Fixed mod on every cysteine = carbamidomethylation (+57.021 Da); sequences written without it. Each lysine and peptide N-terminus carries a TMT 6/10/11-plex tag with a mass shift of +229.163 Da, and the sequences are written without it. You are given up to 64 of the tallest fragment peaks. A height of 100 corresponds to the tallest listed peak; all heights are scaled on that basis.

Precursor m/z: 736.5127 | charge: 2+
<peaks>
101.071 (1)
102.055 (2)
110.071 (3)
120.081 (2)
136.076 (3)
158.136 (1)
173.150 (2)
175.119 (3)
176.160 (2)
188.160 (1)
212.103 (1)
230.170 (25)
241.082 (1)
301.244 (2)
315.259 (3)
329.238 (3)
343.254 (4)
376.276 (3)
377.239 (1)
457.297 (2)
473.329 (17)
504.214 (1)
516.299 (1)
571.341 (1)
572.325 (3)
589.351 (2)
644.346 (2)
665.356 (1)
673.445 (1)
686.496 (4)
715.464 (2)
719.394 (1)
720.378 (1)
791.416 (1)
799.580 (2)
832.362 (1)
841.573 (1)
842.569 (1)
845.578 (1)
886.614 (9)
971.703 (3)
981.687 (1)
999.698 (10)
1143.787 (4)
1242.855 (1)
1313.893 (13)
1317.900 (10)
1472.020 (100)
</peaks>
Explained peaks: intact tag 230.170, a_1 301.244, b_1 329.238, y_1 376.276, y_2 473.329, y_4 673.445, b_2 686.496, b_3 799.580, b_4 886.614, a_5 971.703, b_5-18 981.687, b_5 999.698, y_6 1143.787, precursor 1472.020
Leading candidate: VKLSIPK, probability 99%
Modifications: only the fixed ones; Formula: C61[13C]12H129N12[15N]3O15; Matched intensity: 69%; Bond coverage: 6 of 6; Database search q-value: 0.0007; Species: Homo sapiens; Precursor neutral mass: 1471.011 Da

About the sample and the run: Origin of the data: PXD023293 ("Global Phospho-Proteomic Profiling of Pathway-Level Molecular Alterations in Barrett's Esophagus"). Sampled organism(s): Homo sapiens. Recorded for this sample: material: esophageal biopsy; multiplexed: Barrett's esophagus, paired adjacent normal and non-Barrett's control biopsies. The protease used was trypsin. The experiment used Q Exactive HF-X as its mass spectrometer. Note that fragments of known charge are reported as if singly charged.